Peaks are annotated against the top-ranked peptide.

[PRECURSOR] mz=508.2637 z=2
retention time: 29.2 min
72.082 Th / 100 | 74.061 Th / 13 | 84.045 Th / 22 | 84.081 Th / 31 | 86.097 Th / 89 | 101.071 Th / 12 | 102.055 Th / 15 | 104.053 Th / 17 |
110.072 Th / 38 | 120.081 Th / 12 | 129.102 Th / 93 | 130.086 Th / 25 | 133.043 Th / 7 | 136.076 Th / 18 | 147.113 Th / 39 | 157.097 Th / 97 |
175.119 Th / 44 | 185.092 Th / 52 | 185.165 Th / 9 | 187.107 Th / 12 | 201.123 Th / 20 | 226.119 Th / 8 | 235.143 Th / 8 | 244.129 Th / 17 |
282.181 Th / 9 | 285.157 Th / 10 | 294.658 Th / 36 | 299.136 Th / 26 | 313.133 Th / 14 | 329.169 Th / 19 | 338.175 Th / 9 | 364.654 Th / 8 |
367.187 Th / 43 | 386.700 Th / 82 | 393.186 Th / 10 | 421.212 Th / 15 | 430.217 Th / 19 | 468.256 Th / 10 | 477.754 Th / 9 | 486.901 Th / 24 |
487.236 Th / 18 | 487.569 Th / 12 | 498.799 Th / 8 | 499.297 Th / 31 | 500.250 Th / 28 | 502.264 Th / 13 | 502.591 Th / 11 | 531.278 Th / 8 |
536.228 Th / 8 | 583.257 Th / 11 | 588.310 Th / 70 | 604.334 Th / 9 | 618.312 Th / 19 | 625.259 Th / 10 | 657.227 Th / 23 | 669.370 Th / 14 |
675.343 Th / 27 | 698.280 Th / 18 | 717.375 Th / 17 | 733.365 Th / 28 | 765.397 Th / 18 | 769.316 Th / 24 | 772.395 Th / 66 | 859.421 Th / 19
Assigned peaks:
- 74.061: imm T
- 84.045: imm Q-NH3
- 86.097: imm L/I
- 101.071: imm Q
- 129.102: a1
- 157.097: b1
- 175.119: y1
- 185.092: internal SP
- 226.119: b2-H2O
- 244.129: b2
- 294.658: y5++
- 329.169: y6-H2O++
- 338.175: y6++
- 386.700: y7++
- 421.212: y8-H2O++
- 430.217: y8++
- 588.310: y5
- 675.343: y6
- 772.395: y7
- 859.421: y8
Proposed peptide: [Carbamyl]-LSPSPTSQR (very likely, 95%)
Formula: C41H70N14O16
Monoisotopic mass: 1014.5094 Da
Precursor error: +3.4 ppm
Bonds covered: 5 of 8
Protein: Prelamin-A/C (LMNA, P02545)
Protein positions: 389-397
Neutral mass: 1014.513 Da
Order not fixed by the main ion series: P5-Q8

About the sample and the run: The sample originates from Homo sapiens. The sample: strain: U2OS; treatment: hydroxyurea; time: 2 h; extract: His10-SUMO-2 conjugate purification (denaturing). Digestion of the proteins employed trypsin. Fragmentation used: HCD.